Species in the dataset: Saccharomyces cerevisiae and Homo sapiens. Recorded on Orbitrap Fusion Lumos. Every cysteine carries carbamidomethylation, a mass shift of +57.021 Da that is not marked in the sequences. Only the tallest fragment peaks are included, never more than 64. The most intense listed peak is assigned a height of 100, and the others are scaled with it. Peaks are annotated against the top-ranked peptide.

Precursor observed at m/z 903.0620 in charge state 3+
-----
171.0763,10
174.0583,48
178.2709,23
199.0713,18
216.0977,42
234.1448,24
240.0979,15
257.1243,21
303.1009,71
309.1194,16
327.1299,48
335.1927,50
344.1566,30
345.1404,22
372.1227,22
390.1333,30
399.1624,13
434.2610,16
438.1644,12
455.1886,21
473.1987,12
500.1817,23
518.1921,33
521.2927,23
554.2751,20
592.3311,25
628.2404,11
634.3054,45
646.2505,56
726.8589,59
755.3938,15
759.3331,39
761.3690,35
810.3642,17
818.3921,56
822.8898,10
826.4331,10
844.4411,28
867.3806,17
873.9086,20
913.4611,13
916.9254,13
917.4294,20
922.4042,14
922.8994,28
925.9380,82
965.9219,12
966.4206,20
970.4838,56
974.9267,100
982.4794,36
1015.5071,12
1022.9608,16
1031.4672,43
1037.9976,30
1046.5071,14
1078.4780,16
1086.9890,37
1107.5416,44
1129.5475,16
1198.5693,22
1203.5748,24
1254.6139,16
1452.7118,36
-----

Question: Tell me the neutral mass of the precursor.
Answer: 2706.164 Da, found by subtracting 1.00728 from the m/z and multiplying the difference by 3.

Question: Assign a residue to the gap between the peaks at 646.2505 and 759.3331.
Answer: The gap amounts to 113.0826; the matching residue is leucine or isoleucine (L/I) at residue mass 113.0841.

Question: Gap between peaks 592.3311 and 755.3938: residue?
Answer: They sit 163.0627 apart, and that matches tyrosine (Y) (residue mass 163.0633).

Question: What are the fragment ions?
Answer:
174.0583: b1
216.0977: int. SQ
234.1448: y2
257.1243: int. QQ
303.1009: b2
327.1299: int. ESQ-18
335.1927: y3
344.1566: int. SQQ
345.1404: int. ESQ
372.1227: b3-18
390.1333: b3
434.2610: y4
473.1987: int. ESQQ
500.1817: b4-18
518.1921: b4
521.2927: y5
554.2751: y11^2
592.3311: y6
628.2404: b5-18
646.2505: b5
726.8589: y14^2
755.3938: y7
759.3331: b6
761.3690: y15-98^2
810.3642: y15^2
818.3921: y16-98^2
826.4331: y8
867.3806: y16^2
913.4611: y9
922.4042: y17-18^2
922.8994: y17-17^2
925.9380: y18-98^2
965.9219: y18-18^2
966.4206: y18-17^2
970.4838: y10
974.9267: y18^2
982.4794: y19-98^2
1022.9608: y19-17^2
1031.4672: y19^2
1046.5071: y20-98^2
1086.9890: y20-17^2
1107.5416: y11
1254.6139: y12
1452.7118: y14

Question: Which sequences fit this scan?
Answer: [Acetyl]-MESQQLSQNS[Phospho]PTFHGSAYASVTSK (0.99)

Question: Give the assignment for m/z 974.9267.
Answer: At m/z 974.9267 the ion is y18^2, which denotes the last 18 residues (SQNSPTFHGSAYASVTSK), charge 2+.

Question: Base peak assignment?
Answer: For m/z 974.9267, the assignment is y18^2: the last 18 residues (SQNSPTFHGSAYASVTSK), charge 2+.

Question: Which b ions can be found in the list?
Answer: b1, b2, b3, b4, b5 and b6.